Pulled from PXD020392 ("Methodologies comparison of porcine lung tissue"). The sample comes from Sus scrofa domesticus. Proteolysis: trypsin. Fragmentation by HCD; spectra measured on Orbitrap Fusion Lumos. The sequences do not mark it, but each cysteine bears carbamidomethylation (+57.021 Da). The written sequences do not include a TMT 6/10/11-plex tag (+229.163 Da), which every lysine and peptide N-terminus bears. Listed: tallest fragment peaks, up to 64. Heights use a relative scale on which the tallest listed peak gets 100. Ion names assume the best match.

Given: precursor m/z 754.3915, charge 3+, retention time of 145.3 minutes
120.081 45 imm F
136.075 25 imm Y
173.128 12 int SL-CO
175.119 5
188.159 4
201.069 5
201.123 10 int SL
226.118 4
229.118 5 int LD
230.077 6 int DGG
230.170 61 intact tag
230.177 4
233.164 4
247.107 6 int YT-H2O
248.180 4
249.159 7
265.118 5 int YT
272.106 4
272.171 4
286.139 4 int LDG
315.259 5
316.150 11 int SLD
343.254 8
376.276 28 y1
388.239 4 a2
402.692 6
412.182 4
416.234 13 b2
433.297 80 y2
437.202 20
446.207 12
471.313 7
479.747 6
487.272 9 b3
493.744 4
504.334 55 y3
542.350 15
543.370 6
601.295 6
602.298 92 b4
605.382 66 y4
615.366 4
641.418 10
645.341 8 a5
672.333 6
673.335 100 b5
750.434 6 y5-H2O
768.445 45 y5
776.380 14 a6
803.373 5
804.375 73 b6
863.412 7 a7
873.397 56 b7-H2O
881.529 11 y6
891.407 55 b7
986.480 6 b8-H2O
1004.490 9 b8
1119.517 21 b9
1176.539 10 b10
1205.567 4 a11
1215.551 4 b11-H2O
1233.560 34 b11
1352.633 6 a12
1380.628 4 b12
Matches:
#1 GEADAMSLDGGFIYTAGK - 65%
#2 GEADAMSLDGGFLYTAGK - 30%
Measured neutral mass: 2260.153 Da